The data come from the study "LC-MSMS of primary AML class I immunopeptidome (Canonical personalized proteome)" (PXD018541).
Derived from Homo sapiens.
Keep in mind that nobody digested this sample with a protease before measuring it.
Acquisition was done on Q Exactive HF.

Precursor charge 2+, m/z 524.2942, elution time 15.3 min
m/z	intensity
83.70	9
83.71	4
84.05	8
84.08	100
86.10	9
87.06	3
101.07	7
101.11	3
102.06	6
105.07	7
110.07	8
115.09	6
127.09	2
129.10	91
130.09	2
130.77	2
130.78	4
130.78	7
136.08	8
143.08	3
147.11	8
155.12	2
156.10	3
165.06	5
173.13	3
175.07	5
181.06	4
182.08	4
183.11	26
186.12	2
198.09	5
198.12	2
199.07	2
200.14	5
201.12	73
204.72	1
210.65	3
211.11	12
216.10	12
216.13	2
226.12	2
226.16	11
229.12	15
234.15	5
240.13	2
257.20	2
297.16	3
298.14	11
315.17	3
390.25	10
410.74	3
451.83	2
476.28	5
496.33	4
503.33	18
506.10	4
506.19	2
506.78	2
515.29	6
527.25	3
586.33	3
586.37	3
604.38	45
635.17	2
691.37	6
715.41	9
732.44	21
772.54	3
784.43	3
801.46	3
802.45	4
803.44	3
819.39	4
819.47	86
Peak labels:
ion	m/z
y1	147.11
y2	234.15
y3	390.25
y4	503.33
y5	604.38
y6	732.44
y7	819.47
b2	229.12
y1-H2O	129.10
y1-NH3	130.09
y2-H2O	216.13
y5-H2O	586.37
y6-NH3	715.41
y7-H2O	801.46
y7-NH3	802.45
b2-H2O	211.11
b3-H2O	298.14
b5-H2O	527.25
a1	102.06
a2	201.12
p-H2O²⁺	515.29
int(SQ-H2O)	198.09
int(SQ)	216.10
int(VSQ-H2O)	297.16
int(VSQ)	315.17
immonium E-H2O	84.05
immonium K-NH3	84.08
immonium L/I	86.10
immonium Q	101.07
immonium K	101.11
Proposed sequence: EVSQTLRSK
How sure: firm, 99%
Could also be: none
Monoisotopic mass: 1046.5720 Da | Explained intensity: 75% | Bonds covered: 7 of 8 | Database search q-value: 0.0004 | Protein match: Potassium channel subfamily K member 5 (KCNK5, O95279) | Position in protein: 357-365 | Measured neutral mass: 1046.574 Da